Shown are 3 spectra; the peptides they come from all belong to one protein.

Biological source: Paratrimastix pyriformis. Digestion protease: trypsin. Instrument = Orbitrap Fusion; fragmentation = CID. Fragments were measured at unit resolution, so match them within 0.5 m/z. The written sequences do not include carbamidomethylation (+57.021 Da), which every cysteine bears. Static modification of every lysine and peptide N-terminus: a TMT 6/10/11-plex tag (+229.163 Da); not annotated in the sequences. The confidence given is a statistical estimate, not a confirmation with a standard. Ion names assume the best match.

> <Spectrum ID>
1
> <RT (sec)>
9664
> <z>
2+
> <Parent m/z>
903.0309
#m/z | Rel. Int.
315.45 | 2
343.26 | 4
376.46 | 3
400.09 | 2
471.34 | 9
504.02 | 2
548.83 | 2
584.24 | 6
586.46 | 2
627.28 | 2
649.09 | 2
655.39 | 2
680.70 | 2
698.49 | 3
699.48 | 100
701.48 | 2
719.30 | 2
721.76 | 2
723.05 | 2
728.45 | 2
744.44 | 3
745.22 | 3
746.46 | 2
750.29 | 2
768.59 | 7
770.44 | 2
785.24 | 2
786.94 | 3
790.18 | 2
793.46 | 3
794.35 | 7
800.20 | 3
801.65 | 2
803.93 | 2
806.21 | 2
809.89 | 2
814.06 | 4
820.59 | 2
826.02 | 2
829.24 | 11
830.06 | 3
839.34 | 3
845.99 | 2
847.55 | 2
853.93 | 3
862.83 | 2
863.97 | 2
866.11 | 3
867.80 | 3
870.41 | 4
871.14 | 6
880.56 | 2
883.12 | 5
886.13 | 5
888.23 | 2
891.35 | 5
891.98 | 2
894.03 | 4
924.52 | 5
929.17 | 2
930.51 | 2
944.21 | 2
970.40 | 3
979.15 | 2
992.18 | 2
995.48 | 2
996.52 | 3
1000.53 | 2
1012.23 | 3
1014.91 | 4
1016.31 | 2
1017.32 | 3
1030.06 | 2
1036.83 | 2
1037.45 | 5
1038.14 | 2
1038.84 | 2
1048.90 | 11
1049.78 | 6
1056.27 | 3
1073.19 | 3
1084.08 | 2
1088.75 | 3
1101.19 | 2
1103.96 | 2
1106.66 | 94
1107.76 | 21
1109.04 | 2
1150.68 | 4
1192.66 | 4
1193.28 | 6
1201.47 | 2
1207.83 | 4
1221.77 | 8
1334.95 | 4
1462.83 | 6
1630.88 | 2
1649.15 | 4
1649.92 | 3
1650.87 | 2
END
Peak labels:
343.26  b1
471.34  b3
655.39  y5
699.48  b5
924.52  b7
1106.66  y9
1107.76  y9 13C
1150.68  b9
1207.83  b10
1221.77  y10
1462.83  y13
1630.88  b13
Assignment: LGALDPQIIGLYFR
Assignment confidence: firm, 99%
Close rivals: none found

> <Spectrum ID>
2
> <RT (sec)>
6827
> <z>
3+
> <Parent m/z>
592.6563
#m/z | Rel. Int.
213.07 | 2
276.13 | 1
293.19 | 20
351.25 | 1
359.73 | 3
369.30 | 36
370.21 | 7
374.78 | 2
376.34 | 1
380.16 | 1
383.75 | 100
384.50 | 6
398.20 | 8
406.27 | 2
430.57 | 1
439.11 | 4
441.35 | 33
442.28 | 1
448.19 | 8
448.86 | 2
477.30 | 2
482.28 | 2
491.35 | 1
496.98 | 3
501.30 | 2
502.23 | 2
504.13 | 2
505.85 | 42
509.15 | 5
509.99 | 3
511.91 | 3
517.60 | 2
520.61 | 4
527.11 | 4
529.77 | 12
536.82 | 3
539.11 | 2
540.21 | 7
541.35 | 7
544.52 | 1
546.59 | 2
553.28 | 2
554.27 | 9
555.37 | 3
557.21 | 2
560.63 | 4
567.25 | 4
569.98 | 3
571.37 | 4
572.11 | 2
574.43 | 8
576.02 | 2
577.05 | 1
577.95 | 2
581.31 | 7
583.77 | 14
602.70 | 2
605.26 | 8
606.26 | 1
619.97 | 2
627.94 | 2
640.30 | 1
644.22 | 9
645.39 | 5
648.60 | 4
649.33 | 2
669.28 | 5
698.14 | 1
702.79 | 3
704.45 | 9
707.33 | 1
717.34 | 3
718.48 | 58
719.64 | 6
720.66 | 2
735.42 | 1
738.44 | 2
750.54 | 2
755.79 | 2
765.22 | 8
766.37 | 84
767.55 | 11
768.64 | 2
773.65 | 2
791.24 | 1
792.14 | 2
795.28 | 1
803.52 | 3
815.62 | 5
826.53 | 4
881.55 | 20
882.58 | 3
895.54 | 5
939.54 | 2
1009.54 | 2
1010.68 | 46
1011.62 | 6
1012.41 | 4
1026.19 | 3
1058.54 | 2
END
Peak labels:
369.30  y3
370.21  y3 13C
383.75  y7^2+
441.35  b5^2+
448.19  y8^2+
505.85  b6^2+
529.77  y9^2+
554.27  y5
555.37  y5 13C
605.26  b3
606.26  b3 13C
669.28  y6
704.45  b10^2+
718.48  b4
719.64  b4 13C
766.37  y7
767.55  y7 13C
881.55  b5
882.58  b5 13C
895.54  y8
1010.68  b6
1011.62  b6 13C
1058.54  y9
Assignment: VYLLYEPDGQPPR
Assignment confidence: firm, 99%
Close rivals: none found

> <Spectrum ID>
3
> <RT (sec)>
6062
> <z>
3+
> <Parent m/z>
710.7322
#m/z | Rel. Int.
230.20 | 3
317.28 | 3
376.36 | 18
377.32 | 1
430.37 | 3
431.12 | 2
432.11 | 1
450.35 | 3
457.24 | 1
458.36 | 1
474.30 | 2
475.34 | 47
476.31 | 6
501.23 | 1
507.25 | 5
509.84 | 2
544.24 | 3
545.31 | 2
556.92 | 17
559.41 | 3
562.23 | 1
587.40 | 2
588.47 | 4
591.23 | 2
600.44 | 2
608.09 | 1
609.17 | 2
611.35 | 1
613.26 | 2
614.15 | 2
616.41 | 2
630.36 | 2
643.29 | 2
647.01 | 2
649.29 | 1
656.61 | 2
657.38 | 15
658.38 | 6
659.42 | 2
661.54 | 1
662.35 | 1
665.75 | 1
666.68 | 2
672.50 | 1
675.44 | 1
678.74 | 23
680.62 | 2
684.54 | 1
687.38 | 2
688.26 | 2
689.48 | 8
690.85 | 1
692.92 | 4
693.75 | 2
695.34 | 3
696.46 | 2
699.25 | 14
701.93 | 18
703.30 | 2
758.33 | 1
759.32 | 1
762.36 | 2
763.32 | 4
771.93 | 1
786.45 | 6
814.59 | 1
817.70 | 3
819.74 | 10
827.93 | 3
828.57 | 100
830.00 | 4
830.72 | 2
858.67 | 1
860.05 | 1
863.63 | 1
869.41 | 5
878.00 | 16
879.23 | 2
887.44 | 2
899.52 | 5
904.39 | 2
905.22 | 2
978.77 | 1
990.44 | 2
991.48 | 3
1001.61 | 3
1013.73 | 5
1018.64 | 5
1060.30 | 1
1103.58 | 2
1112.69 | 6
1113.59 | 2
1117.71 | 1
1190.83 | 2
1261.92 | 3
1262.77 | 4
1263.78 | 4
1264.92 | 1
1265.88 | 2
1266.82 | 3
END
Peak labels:
376.36  y1
377.32  y1 13C
430.37  a2
475.34  y2
476.31  y2 13C
507.25  b7^2+
509.84  y7^2+
556.92  b8^2+
587.40  b3
588.47  y3
616.41  y9^2+
657.38  b10^2+
786.45  b5
819.74  b13-18^2+
828.57  b13^2+
899.52  b6
1001.61  y7-17
1013.73  b7
1018.64  y7
1112.69  b8
1113.59  b8 13C
Assignment: EVEAQLNVNSDNIVK
Assignment confidence: firm, 99%
Close rivals: none found

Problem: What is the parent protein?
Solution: Nuak2 protein (PAPYR_6908, A0ABQ8UFK6).

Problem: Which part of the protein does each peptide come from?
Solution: EVEAQLNVNSDNIVK (53-67), VYLLYEPDGQPPR (68-80), LGALDPQIIGLYFR (100-113).

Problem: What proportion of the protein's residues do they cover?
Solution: The protein has 449 residues and they cover 42 of them (9%).